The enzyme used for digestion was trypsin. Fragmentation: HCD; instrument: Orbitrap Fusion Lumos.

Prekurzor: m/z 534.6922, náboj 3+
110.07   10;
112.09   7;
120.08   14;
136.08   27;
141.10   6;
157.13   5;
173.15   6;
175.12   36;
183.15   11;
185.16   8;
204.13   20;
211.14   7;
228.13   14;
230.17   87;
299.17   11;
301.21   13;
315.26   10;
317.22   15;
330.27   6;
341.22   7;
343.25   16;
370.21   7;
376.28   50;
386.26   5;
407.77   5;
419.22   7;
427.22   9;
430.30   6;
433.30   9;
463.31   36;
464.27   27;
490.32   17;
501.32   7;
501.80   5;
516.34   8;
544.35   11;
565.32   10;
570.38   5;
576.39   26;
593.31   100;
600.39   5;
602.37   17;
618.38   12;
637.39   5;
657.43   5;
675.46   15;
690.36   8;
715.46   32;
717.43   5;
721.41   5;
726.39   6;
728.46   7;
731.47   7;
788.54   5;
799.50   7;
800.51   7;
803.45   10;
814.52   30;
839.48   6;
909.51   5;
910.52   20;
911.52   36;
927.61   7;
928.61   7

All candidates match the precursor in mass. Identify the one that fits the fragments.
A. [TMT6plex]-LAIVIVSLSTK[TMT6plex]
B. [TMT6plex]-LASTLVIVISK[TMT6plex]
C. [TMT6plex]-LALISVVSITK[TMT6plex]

[TMT6plex]-LASTLVIVISK[TMT6plex], option B.

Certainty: 0.99
Ions assigned:
230.17	intact tag
315.26	a1
343.25	b1
376.28	y1
386.26	y5-NH3²⁺
463.31	y2
501.32	b3
576.39	y3
602.37	b4
675.46	y4
715.46	b5
788.54	y5
814.52	b6
927.61	b7
928.61	b7 M+1